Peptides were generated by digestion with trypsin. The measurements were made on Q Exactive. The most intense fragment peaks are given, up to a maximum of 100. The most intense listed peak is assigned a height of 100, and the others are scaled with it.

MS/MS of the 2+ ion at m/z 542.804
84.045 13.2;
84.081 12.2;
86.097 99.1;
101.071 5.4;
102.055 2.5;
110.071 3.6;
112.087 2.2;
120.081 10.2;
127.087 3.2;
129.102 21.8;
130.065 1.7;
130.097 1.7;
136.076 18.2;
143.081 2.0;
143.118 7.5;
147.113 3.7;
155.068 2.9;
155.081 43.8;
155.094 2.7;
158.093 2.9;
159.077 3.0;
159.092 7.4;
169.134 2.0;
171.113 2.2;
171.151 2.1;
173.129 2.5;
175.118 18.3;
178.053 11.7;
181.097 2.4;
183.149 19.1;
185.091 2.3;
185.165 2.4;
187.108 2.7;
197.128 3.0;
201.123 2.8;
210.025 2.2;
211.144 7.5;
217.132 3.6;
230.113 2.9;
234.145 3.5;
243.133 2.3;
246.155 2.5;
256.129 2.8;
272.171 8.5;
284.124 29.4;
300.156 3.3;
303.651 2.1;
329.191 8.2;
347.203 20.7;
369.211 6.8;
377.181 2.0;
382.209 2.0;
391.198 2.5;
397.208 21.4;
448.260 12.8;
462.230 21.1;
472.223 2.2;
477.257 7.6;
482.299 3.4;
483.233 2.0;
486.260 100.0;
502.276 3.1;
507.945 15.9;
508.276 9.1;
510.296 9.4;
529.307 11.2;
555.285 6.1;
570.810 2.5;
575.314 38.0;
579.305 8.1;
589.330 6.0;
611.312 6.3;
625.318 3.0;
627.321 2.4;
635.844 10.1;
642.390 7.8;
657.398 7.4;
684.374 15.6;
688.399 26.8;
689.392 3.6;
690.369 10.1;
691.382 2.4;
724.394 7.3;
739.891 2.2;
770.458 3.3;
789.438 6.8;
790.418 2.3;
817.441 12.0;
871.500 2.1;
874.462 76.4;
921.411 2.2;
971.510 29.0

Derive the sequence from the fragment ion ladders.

A neutral mass of 1083.593 Da follows from the precursor at m/z 542.804 with charge 2+.

y series, read from the C-terminus, starting from water plus a proton (19.018):
y1 175.118: +156.100 = R
y2 246.155: +71.037 = A
y3 347.203: +101.048 = T
y4 462.230: +115.027 = D
y5 575.314: +113.084 = L/I
y6 688.399: +113.085 = L/I
y7 817.441: +129.042 = E
y8 874.462: +57.021 = G
y9 971.510: +97.048 = P
Remainder from the last y ion to MH+: 113.09 = L/I

Beginning at a proton (1.007), read the b ions from the N-terminus:
b2 211.144: +210.137 = a gap consistent with L/I + P
b ion 397.208: +186.064 = a gap consistent with W, or A + D, or E + G
b ion 510.296: +113.088 = L/I

The peptide in the match is IPGELLDTAR, at 1083.592 Da by calculation. The masses do not tell L from I, so that choice is not read from the ladders.

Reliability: very high
What each peak is:
ion	m/z
E-H2O immonium	84.045
L/I immonium	86.097
E immonium	102.055
R-NH3 immonium	112.087
int. PG-CO	127.087
int. PG	155.081
y1-NH3	158.093
y1	175.118
a2	183.149
b2	211.144
int. EL	243.133
y2	246.155
int. PGE	284.124
int. GEL	300.156
y3-H2O	329.191
y3	347.203
a4	369.211
b4	397.208
y4	462.230
y9-H2O 2+	477.257
a5	482.299
y9 2+	486.260
b5	510.296
y5	575.314
int. PGELLD	625.318
y6	688.399
y7	817.441
y8	874.462
y9	971.510